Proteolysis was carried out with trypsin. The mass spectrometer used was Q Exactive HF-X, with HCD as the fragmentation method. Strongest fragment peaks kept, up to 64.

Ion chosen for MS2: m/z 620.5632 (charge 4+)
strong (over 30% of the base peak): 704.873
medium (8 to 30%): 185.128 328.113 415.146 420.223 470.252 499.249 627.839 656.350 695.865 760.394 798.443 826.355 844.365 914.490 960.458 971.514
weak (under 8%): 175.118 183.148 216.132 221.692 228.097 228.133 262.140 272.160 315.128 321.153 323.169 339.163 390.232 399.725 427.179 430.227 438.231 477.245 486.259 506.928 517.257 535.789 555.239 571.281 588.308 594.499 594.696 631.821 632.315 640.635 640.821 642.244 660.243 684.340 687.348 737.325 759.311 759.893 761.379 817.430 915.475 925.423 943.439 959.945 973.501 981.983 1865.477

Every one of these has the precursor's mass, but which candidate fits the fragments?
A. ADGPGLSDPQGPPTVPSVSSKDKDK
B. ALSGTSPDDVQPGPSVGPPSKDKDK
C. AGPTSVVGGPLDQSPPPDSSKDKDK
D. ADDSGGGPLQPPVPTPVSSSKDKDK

Selected: B, ALSGTSPDDVQPGPSVGPPSKDKDK.

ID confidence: secure, 99%
Ions assigned:
704.873: y14++
844.365: b9+
971.514: y9+
656.350: y13++
627.839: y12++
185.128: b2+
760.394: y15-NH3++
470.252: y14+++
914.490: y8+
328.113: int(PDD)
695.865: y14-H2O++
826.355: b9-H2O+
499.249: b6-H2O+
415.146: int(SPDD)
555.239: int(PDDVQ)
943.439: b10+
262.140: y2+
517.257: b6+
925.423: b10-H2O+
981.983: y19++
817.430: y7+
427.179: int(PDDV)
486.259: y9++
228.133: int(VQ)
216.132: int(SK)
390.232: y3+
438.231: int(PGPSV)
430.227: b5+
759.893: y15-H2O++
339.163: int(PGPS)
272.160: b3+
535.789: y10++